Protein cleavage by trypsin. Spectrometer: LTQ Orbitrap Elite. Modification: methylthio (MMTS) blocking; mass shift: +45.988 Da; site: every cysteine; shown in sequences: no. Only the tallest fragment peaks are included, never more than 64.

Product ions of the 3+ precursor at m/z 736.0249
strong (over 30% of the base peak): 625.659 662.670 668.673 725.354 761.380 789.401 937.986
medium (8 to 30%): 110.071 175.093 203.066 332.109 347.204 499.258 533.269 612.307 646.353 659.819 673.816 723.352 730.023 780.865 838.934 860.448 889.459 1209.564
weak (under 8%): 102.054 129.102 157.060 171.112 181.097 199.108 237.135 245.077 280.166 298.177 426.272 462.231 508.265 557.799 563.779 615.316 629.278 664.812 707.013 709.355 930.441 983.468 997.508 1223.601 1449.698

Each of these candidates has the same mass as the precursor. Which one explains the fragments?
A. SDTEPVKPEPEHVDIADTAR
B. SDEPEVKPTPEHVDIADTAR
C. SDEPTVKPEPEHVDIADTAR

SDEPTVKPEPEHVDIADTAR, labeled C. How many b and y ions does each candidate match? 23 for A, 21 for B and 26 for C.

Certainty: 99%
Matched peaks: 102.05 (imm E), 110.07 (imm H), 171.11 (internal PT-CO), 181.10 (internal PT-H2O), 199.11 (internal PT), 203.07 (b_2), 237.14 (internal HV), 245.08 (internal DE), 280.17 (internal PTV-H2O), 298.18 (internal PTV), 332.11 (b_3), 347.20 (y_3), 426.27 (internal PTVK), 462.23 (y_4), 499.26 (y_9++), 533.27 (y_5), 563.78 (y_10++), 612.31 (y_11++), 625.66 (y_17+++), 629.28 (b_6), 646.35 (y_6), 664.81 (b_12-H2O++), 668.67 (y_18+++), 673.82 (b_12++), 707.01 (y_19+++), 723.35 (b_13++), 725.35 (y_13++), 730.02 (prec-H2O+++), 761.38 (y_7), 780.87 (b_14++), 789.40 (y_14++), 838.93 (y_15++), 860.45 (y_8), 889.46 (y_16++), 930.44 (b_17++), 937.99 (y_17++), 983.47 (b_9), 997.51 (y_9), 1209.56 (b_11), 1223.60 (y_11), 1449.70 (y_13)